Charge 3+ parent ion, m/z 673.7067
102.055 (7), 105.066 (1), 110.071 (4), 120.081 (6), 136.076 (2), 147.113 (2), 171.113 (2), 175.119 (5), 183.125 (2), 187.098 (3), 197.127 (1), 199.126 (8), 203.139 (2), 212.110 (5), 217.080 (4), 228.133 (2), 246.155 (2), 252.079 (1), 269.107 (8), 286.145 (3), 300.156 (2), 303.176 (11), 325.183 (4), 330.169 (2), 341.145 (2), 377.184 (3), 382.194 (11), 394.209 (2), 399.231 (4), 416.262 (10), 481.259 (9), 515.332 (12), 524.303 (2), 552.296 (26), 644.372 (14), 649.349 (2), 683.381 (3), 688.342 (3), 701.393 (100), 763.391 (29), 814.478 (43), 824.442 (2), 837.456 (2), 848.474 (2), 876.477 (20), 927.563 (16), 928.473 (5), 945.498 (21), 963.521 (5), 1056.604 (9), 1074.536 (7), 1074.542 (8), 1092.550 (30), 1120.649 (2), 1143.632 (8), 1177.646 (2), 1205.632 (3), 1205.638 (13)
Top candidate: MHLVAPNLSELIGEVIGAR (confidence 0.99)
PTMs: none
Molecular formula: C89H151N25O26S
Theoretical neutral mass: 2018.0983 Da
Matched intensity: 85%
Bond coverage: 17 of 18
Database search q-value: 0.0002
Neutral mass: 2018.098 Da
Fragment matches: 102.055 is imm E, 110.071 is imm H, 171.113 is int. VA, 175.119 is y1, 217.080 is int. SE, 228.133 is int. NL, 246.155 is y2, 269.107 is b2, 300.156 is int. IGE, 303.176 is y3, 382.194 is b3, 399.231 is y4-NH3, 416.262 is y4, 481.259 is b4, 515.332 is y5, 524.303 is a5, 552.296 is b5, 644.372 is y6, 649.349 is b6, 683.381 is y7-H2O, 701.393 is y7, 763.391 is b7, 814.478 is y8, 876.477 is b8, 927.563 is y9, 945.498 is b9-H2O, 1056.604 is y10, 1074.542 is b10-H2O, 1092.550 is b10, 1143.632 is y11, 1177.646 is a11, 1205.638 is b11

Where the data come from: For digestion, trypsin was used.